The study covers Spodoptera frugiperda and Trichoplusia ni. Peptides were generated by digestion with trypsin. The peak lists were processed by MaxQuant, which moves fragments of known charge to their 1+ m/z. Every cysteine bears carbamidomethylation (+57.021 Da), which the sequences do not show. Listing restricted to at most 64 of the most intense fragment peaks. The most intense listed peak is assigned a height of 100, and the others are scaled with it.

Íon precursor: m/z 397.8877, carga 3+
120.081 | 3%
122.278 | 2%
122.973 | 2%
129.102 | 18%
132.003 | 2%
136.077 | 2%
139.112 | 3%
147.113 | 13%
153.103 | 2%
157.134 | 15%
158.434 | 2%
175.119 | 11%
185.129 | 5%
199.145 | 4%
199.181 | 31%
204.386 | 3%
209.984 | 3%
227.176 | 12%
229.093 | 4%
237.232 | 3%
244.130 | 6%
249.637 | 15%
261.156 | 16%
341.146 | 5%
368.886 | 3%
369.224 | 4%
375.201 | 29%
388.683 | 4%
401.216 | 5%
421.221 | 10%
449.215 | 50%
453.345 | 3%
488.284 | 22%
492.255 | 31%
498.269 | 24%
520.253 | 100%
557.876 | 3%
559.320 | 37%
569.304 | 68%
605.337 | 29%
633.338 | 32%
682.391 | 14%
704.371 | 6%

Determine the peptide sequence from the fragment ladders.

For the precursor at m/z 397.8877 in charge state 3+, the neutral mass is 1190.641 Da.

Beginning at water plus a proton (19.018), read the y ions from the C-terminus:
y1 147.113: +128.095 = K
y2 261.156: +114.043 = N
y3 375.201: +114.045 = N
y4 488.284: +113.083 = L/I
y5 559.320: +71.036 = A
Remaining mass between the last y ion and MH+: 632.33 = an unassigned stretch

We read the b series from the N-terminus, starting from a proton (1.007):
b? 449.215: +448.208 = an unassigned stretch
b? 520.253: +71.038 = A
b? 633.338: +113.085 = L/I
b? 704.371: +71.033 = A

Putting the steps together: [448.208]ALALNNK. This is not a full sequence. L is written for L/I.

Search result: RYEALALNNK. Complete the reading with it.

The gap of 448.208 is RYE, calculated 448.207.
Total: 1190.641 Da calculated, 1190.641 Da from the precursor.

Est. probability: 99%
Fragment assignments: y1-H2O at 129.102 | imm Y at 136.077 | y1 at 147.113 | internal-AL-CO at 157.134 | internal-AL at 185.129 | internal-NN at 229.093 | y2-NH3 at 244.130 | y2 at 261.156 | y3 at 375.201 | a3 at 421.221 | b3 at 449.215 | y4 at 488.284 | a4 at 492.255 | b4 at 520.253 | y5 at 559.320 | a5 at 605.337 | b5 at 633.338 | b6 at 704.371